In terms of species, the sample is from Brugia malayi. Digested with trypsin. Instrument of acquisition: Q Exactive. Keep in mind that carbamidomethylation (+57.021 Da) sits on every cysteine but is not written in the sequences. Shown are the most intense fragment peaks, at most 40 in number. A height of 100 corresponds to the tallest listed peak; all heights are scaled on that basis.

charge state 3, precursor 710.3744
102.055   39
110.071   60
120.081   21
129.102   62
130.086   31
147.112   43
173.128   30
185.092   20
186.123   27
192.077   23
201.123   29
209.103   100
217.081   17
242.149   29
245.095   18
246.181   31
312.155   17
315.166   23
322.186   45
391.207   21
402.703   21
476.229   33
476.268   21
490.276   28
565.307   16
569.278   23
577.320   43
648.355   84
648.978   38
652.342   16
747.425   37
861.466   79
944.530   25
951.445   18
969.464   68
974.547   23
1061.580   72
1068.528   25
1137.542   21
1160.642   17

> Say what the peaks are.
y1 +K at 147.112, y2 +V at 246.181, y4 +TE at 476.268, y5 +T at 577.320, y6 +A at 648.355, y7 +V at 747.425, y8 +N at 861.466, y9 +L at 974.547, y10 +S at 1061.580, y11 +V at 1160.642, b2 +AH at 209.103, b3 +L at 322.186, b6 +SVG at 565.307, b7 +S at 652.342, b10 +TSE at 969.464, b11 +V at 1068.528, y1-H2O at 129.102, y1-NH3 at 130.086, b4-H2O at 391.207, b5-H2O at 490.276, b10-H2O at 951.445, b10-H2O²⁺ at 476.229, b12-H2O at 1137.542, b12-H2O²⁺ at 569.278, int. LS-CO at 173.128, int. LS at 201.123, int. SE at 217.081, int. SLN at 315.166, immonium E at 102.055, immonium H at 110.071

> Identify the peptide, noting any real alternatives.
{"AHLSVGSTSEVSLNVATTEVK": 0.99}

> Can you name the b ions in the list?
b2, b3, b6, b7, b10 and b11.

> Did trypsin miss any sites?
It has none.

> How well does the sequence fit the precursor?
theoretical_mz=710.3743; error=+0.1 ppm.